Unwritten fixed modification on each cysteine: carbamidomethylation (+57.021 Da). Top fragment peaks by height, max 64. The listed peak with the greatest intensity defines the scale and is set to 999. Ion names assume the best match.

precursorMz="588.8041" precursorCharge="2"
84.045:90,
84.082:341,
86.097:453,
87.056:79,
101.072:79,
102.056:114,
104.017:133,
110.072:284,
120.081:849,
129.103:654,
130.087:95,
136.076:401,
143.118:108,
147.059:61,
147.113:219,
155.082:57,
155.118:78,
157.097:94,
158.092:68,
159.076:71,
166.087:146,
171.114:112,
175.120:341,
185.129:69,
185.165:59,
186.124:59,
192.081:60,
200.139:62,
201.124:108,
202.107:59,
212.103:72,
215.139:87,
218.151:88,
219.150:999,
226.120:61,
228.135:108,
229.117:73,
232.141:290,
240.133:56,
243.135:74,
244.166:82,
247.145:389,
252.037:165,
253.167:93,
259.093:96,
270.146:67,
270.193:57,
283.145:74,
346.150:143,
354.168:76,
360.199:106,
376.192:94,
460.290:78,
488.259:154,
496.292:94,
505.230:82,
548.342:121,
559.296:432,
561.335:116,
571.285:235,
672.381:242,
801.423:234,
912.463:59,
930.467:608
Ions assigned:
219.150: a2
120.081: imm F
930.467: y8
86.097: imm L/I
559.296: y5
247.145: b2
175.120: y1
232.141: y2
672.381: y6
801.423: y7
488.259: y4
102.056: imm E
201.124: int. VE-CO
360.199: y3
259.093: int. EE
84.045: imm E-H2O
215.139: int. EL-CO
505.230: b4
101.072: imm Q
243.135: int. EL
229.117: int. VE
185.129: int. LA
158.092: y1-NH3
912.463: y8-H2O
Putative IDs: {"FVEELAQQGR": "confident"}
Mass error: +0.1 ppm
Bonds covered: 8 of 9
From protein: PUM-HD domain-containing protein (Esi_0241_0027, D7FSX6)
Location: 647-656
Species: Ectocarpus siliculosus
Precursor neutral mass: 1175.594 Da
Order not shown by the fragments: F1-V2

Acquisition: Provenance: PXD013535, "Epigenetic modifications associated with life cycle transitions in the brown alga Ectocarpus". Sample organism: Ectocarpus siliculosus. Enzyme: trypsin. Instrument: Q Exactive HF-X (fragmentation by HCD).